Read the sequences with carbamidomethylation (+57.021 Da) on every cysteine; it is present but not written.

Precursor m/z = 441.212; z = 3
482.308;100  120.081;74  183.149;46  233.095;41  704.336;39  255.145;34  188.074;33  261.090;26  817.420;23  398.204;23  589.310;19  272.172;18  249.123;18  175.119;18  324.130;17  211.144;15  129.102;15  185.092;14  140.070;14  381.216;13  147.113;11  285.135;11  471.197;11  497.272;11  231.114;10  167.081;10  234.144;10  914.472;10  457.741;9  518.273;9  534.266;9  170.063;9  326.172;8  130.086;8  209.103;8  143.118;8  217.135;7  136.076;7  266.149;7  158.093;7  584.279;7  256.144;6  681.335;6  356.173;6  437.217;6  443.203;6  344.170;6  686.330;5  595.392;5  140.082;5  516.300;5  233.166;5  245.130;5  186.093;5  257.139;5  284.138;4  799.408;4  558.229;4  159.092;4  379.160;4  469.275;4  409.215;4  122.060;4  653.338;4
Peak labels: y1+ (147.113) | y2+ (234.144) | y3+ (381.216) | y4+ (518.273) | y5+ (589.310) | y6+ (704.336) | y7+ (817.420) | y7++ (409.215) | y8+ (914.472) | y8++ (457.741) | b2+ (261.090) | y1-H2O+ (129.102) | y1-NH3+ (130.086) | y6-H2O+ (686.330) | y7-H2O+ (799.408) | a2+ (233.095) | int(N(+0.98)AH) (324.130) | int(PLN(+0.98)) (326.172) | int(AHF) (356.173) | int(LN(+0.98)AH) (437.217) | int(AHFS) (443.203) | int(N(+0.98)AHF) (471.197) | int(PLN(+0.98)AH) (534.266) | int(PLN(+0.98)AHF) (681.335) | imm(F) (120.081)
ID: MEFPLN(+0.98)AHFSK (prob. 99%)
Modified residues: deamidation on N6; Chemical formula: C61H88N14O17S; Matched intensity: 43%; Cleavages seen: 9 of 10; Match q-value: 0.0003; Species: Mus musculus; Neutral mass: 1320.614 Da

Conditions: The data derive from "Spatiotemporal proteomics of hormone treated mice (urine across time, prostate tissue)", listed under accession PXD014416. Source species: Mus musculus. Urine: 3 kDa filter, urea in-solution trypsin digestion, C18 desalting. Prostate: SDS/deoxycholate homogenization, 30 kDa filter-aided trypsin digestion, SCX and C18 cleanup. NanoLC C18, Q Exactive HF, top-15 DDA HCD, label-free. The peptides come from proteins digested with trypsin. Fragment ions were generated by HCD.